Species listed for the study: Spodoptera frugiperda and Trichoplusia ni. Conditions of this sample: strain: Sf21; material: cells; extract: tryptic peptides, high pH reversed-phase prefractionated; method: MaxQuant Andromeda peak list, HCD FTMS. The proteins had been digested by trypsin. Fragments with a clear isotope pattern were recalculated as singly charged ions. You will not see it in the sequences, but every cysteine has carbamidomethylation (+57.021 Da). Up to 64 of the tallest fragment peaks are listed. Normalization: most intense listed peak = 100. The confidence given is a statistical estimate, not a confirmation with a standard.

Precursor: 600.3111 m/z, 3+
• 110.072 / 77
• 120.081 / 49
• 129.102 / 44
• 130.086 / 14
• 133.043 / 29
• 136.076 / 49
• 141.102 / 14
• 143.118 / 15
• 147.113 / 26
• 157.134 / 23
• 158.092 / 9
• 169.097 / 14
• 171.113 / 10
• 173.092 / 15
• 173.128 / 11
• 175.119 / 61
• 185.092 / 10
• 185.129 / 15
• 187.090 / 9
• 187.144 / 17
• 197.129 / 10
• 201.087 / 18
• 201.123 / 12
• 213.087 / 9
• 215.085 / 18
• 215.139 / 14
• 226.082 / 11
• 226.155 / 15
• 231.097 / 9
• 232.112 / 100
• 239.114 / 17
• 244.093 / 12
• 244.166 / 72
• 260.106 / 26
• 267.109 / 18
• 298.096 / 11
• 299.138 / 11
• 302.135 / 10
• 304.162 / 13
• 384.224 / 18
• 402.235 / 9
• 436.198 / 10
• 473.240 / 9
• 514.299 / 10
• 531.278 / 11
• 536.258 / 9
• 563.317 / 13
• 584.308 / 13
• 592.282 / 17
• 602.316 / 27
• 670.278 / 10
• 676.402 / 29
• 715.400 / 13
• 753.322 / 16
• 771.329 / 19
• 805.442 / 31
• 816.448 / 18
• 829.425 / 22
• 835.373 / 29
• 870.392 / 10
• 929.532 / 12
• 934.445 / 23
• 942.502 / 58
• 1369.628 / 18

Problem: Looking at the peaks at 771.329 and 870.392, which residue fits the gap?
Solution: Peak-to-peak difference 99.063; matches valine (V), residue mass 99.068.

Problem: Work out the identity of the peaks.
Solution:
- 147.113: y1
- 244.166: y2
- 402.235: y4
- 531.278: y5
- 602.316: y6
- 715.400: y7
- 816.448: y8
- 929.532: y9
- 260.106: b2
- 670.278: b5
- 771.329: b6
- 870.392: b7
- 129.102: y1-H2O
- 130.086: y1-NH3
- 226.155: y2-H2O
- 384.224: y4-H2O
- 584.308: y6-H2O
- 753.322: b6-H2O
- 133.043: a1
- 232.112: a2
- 110.072: H immonium

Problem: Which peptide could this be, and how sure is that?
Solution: CVLCHTVLTLAEGTPK, near certain

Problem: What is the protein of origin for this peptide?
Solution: E3 ubiquitin-protein ligase TRIM33 isoform X1 (LOC118271257, A0A9R0ELP5, Spodoptera frugiperda), residues 102 to 117 (shared; other genes: 1).

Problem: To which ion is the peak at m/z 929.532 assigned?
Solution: Peak m/z 929.532 -> y9: the last 9 residues (LTLAEGTPK), charge 1+.

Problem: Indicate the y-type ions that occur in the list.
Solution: y1, y2, y4, y5, y6, y7, y8 and y9.

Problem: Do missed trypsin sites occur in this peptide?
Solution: There are none.